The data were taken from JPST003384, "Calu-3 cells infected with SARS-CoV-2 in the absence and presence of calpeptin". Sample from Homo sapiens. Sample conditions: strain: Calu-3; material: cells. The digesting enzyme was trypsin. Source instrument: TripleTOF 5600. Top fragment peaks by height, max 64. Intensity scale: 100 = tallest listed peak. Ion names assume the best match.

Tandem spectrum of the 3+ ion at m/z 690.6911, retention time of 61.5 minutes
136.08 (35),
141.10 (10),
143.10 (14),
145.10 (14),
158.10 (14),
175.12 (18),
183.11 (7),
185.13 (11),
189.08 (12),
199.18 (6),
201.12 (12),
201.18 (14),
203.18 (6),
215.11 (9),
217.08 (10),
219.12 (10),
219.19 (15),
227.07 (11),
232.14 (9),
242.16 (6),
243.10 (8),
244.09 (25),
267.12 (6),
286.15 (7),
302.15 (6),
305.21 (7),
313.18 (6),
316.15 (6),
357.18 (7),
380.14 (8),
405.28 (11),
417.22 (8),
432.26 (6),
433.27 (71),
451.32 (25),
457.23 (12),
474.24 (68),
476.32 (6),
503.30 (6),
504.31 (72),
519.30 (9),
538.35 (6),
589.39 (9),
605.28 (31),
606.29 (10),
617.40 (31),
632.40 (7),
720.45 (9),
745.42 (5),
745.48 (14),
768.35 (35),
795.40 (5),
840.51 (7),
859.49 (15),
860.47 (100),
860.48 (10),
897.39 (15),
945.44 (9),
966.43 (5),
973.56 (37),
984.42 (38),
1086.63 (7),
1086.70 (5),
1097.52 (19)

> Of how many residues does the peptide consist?
A total of 16 residues.

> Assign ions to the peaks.
136.08	immonium Y
158.10	y1-NH3
175.12	y1
183.11	internal LS-H2O
185.13	internal AL
201.12	internal LS
215.11	y2-NH3
217.08	internal SE
232.14	y2
244.09	internal QD
286.15	y3-NH3
357.18	internal LQD
405.28	a1
417.22	y4
433.27	b1
474.24	y5
476.32	a2
504.31	b2
605.28	y6
617.40	b3
768.35	y7
860.47	b5
897.39	y8
973.56	b6
984.42	y9
1086.63	b7
1097.52	y10

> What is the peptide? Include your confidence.
[+304.2054]-QALQDLLSEYMGNAGR (0.99)

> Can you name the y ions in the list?
y1, y2, y4, y5, y6, y7, y8, y9 and y10.

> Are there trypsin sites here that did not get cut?
Count: 0.